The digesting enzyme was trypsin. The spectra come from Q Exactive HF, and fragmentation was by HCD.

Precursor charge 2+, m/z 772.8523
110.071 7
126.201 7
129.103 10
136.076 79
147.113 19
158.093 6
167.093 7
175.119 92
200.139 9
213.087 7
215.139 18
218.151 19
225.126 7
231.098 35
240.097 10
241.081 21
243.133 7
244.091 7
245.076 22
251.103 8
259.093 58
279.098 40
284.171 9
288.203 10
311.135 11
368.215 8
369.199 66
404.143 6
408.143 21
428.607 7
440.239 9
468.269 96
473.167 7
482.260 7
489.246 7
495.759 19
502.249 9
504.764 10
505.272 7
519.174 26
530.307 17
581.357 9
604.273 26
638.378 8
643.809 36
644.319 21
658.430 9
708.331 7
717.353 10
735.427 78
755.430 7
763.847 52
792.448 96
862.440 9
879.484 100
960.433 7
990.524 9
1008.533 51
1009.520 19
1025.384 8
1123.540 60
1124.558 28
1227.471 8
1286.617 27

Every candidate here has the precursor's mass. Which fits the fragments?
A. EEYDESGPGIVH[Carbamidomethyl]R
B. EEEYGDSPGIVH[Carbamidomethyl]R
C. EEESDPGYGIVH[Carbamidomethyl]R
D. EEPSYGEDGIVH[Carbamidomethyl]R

EEYDESGPGIVH[Carbamidomethyl]R, labeled A. Matches (b and y ions) = 17 for A, 11 for B, 9 for C and 9 for D.

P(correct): 90%
Annotation:
y8	879.484
y7	792.448
y3	468.269
y1	175.119
Imm-Y	136.076
y6	735.427
y2	369.199
y10	1123.540
b2	259.093
precursor-H2O(2+)	763.847
y9	1008.533
internal YD	279.098
y11(2+)	643.809
a2	231.098
y11	1286.617
b4-H2O	519.174
internal DE	245.076
b2-H2O	241.081
internal EYD	408.143
y9-H2O(2+)	495.759
y9(2+)	504.764
y4	581.357
y8(2+)	440.239
y5	638.378
internal YD-CO	251.103
y6(2+)	368.215
Imm-H	110.071
y12(2+)	708.331
y1-NH3	158.093
b3-H2O	404.143